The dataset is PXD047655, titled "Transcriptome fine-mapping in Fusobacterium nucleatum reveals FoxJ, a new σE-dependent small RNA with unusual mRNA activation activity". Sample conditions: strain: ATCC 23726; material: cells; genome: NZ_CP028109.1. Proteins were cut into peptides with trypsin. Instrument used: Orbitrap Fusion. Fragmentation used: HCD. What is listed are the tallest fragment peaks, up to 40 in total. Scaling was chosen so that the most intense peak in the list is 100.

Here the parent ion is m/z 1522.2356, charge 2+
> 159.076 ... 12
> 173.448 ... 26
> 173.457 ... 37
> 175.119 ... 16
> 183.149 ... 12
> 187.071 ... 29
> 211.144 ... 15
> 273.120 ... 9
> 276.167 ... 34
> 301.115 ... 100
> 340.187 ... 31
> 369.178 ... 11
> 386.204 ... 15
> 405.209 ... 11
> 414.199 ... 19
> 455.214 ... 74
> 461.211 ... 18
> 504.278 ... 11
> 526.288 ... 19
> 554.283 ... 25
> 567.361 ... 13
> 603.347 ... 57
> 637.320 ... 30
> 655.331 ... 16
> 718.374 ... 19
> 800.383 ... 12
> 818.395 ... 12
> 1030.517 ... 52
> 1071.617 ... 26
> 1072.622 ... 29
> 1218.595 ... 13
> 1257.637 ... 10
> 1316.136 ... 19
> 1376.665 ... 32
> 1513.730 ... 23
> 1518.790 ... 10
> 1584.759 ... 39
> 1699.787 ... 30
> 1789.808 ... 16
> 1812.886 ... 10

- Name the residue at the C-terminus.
  Arginine, i.e. R.

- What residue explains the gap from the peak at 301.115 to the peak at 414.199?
  Gap of 113.084 observed, consistent with residue mass 113.084 for leucine or isoleucine (L/I).

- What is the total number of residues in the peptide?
  Number of residues: 28.

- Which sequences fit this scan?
  1. DANIPLEDVTYIN(+0.98)AHGTSTPTNDVVETR 98%

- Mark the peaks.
  a2	159.08
y1	175.12
internal-IP-CO	183.15
b2	187.07
internal-IP	211.14
a3	273.12
y2	276.17
b3	301.12
internal-PLE	340.19
a4	386.20
y3	405.21
b4	414.20
internal-PLED	455.21
y4	504.28
internal-PLEDV	554.28
y5	603.35
internal-PLEDVT	655.33
y6	718.37
y9	1030.52
y11	1218.60
y13	1376.67
y14	1513.73
y15	1584.76
y16	1699.79
y17	1812.89

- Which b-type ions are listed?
  b2, b3 and b4.

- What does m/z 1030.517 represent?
  m/z 1030.517 is assigned as y9, that is, the last 9 residues (PTNDVVETR), charge 1+.